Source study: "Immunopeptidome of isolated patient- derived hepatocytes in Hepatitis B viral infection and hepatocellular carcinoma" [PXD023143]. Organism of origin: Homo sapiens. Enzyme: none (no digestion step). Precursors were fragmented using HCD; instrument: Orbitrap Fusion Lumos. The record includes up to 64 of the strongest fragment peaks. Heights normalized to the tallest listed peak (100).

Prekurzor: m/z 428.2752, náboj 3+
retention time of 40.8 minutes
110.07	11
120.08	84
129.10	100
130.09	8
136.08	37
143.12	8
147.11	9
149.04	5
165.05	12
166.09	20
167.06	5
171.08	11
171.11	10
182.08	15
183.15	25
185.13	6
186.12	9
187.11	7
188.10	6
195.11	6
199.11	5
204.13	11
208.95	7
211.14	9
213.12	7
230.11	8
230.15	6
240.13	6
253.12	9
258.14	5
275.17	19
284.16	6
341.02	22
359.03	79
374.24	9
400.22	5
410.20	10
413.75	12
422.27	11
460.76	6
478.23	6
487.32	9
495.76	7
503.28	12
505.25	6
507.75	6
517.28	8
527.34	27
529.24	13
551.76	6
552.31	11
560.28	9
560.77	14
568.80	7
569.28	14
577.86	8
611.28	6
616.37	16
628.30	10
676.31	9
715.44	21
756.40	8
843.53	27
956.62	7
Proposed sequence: KTPIKVELVAGK
Confidence in the match: confident
Other candidates: none close
Modifications: none
Elemental formula: C59H107N15O16
Theoretical neutral mass: 1281.8020 Da
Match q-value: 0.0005
Organism: Homo sapiens
Measured neutral mass: 1281.804 Da
Residues whose order the peaks leave open: none
Explained peaks:
110.07	11 <?>
120.08	84 <?>
129.10	100 <y1-H2O>
130.09	8 <y1-NH3>
136.08	37 <?>
143.12	8 <?>
147.11	9 <y1>
149.04	5 <?>
165.05	12 <?>
166.09	20 <?>
167.06	5 <?>
171.08	11 <?>
171.11	10 <?>
182.08	15 <?>
183.15	25 <?>
185.13	6 <?>
186.12	9 <y2-H2O>
187.11	7 <y2-NH3>
188.10	6 <?>
195.11	6 <?>
199.11	5 <?>
204.13	11 <y2>
208.95	7 <?>
211.14	9 <?>
213.12	7 <b2-NH3>
230.11	8 <?>
230.15	6 <b2>
240.13	6 <?>
253.12	9 <?>
258.14	5 <y3-NH3>
275.17	19 <y3>
284.16	6 <?>
341.02	22 <?>
359.03	79 <?>
374.24	9 <y4>
400.22	5 <?>
410.20	10 <?>
413.75	12 <y8-NH3^2>
422.27	11 <y8^2>
460.76	6 <?>
478.23	6 <?>
487.32	9 <y5>
495.76	7 <?>
503.28	12 <?>
505.25	6 <?>
507.75	6 <?>
517.28	8 <?>
527.34	27 <y10^2>
529.24	13 <?>
551.76	6 <?>
552.31	11 <?>
560.28	9 <?>
560.77	14 <?>
568.80	7 <?>
569.28	14 <?>
577.86	8 <y11^2>
611.28	6 <?>
616.37	16 <y6>
628.30	10 <?>
676.31	9 <?>
715.44	21 <y7>
756.40	8 <?>
843.53	27 <y8>
956.62	7 <y9>